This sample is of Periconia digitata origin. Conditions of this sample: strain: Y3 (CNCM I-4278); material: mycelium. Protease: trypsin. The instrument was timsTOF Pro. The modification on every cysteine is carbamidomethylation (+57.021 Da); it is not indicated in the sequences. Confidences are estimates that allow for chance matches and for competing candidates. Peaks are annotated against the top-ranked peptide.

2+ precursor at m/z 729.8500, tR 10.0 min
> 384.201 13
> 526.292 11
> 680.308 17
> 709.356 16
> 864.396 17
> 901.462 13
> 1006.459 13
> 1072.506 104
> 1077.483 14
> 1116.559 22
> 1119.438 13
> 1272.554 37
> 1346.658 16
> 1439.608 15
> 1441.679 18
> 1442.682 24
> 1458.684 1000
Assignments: 1072.506 y9+; 680.308 y12++; 709.356 y6+
Top candidate: VSAEPEHGSVQYR (90%)
Modifications: none; Error: -3.1 ppm; Explained intensity: 10%; Bond coverage: 3 of 12; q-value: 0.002; Species: Periconia digitata; Observed mass: 1457.685 Da; Residues the ladder does not order: S2-E4, P5-H7, G8-R13